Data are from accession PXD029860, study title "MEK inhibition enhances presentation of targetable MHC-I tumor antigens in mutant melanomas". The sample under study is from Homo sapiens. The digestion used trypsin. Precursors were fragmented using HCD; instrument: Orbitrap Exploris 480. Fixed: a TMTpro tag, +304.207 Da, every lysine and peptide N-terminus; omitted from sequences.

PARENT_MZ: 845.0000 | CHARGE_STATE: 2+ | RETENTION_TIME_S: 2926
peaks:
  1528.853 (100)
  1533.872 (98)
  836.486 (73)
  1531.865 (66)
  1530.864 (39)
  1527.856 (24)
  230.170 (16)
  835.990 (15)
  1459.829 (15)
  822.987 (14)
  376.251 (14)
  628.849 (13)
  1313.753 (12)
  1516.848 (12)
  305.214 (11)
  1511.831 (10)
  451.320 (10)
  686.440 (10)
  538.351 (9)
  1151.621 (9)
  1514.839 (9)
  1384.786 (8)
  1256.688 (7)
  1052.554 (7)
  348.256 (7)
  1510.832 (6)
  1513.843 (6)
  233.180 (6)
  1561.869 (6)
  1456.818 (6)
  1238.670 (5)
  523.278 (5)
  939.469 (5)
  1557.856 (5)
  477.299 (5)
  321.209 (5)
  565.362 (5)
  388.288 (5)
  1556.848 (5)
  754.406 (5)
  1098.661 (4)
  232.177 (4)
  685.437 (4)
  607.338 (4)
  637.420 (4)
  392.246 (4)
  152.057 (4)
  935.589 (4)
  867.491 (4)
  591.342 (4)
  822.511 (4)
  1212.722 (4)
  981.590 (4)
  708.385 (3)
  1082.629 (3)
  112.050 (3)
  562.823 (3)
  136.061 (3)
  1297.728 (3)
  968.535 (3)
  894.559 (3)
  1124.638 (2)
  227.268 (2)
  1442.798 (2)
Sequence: ATNYITRNK
ID confidence: 0.95
Mass error: -0.7 ppm; Species: Homo sapiens; Precursor neutral mass: 1687.985 Da; Peptide ends: one end was not made by the enzyme; Order not fixed by the main ion series: none
Marked peaks: 305.214 is intact tag, 348.256 is a1, 376.251 is b1, 451.320 is y1, 477.299 is b2, 562.823 is b7^2, 565.362 is y2, 591.342 is b3, 754.406 is b4, 822.511 is y4, 835.990 is precursor-18^2, 836.486 is precursor-17^2, 867.491 is b5, 935.589 is y5, 968.535 is b6, 1098.661 is y6, 1124.638 is b7, 1238.670 is b8, 1313.753 is y8